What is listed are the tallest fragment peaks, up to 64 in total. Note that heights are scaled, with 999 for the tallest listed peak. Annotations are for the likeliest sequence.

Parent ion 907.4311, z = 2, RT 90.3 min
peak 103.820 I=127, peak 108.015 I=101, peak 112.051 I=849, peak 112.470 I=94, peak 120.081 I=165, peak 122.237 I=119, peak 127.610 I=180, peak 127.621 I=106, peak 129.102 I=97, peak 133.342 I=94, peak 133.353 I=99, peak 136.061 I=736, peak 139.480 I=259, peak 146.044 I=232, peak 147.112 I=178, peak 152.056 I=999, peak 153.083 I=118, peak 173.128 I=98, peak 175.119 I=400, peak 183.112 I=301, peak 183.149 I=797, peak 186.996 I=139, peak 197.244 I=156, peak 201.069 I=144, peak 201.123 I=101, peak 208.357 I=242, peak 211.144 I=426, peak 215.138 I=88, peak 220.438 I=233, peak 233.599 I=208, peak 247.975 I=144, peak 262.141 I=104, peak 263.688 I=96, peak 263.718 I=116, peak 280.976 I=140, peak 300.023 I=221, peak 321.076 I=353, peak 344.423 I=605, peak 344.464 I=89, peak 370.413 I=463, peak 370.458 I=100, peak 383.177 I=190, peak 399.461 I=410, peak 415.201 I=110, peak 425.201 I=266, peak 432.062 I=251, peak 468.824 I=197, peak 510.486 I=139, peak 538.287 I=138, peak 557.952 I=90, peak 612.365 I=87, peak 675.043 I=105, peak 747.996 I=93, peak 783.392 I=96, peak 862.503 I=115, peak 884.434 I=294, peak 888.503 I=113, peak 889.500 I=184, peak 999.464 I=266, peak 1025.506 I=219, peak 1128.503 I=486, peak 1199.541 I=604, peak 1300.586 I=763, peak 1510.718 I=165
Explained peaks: y1 +K 147.112, y2 +D 262.141, y3 +Y 425.201, y4 +L 538.287, y7 +SGT 783.392, y8 +T 884.434, y9 +D 999.464, y10 +E 1128.503, y11 +A 1199.541, y12 +T 1300.586, y14 +PI 1510.718, b2 +LS 201.123, y1-H2O 129.102, b2-H2O 183.112, b4-H2O 383.177, a2 173.128, int. CPIT 415.201
Candidate peptides:
1. LSCPITAEDTSGTLYDK: very strong, 99%
Modifications: none | Calculated monoisotopic mass: 1812.8451 Da | Explained intensity: 27% | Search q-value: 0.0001 | Source protein: Methionyl-tRNA formyltransferase (fmt, Q8X8F1) | Location: 155-171 | Measured neutral mass: 1812.848 Da | Residues whose order the peaks leave open: L1-S2, P4-I5, S11-T13

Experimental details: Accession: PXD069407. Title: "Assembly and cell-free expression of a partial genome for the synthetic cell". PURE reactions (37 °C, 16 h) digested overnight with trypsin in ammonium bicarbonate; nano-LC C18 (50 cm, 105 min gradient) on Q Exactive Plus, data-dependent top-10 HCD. The sample: material: cell-free expression reaction (PURE system); time: 16 h at 37 °C; extract: tryptic digest. Peptides were generated by digestion with trypsin.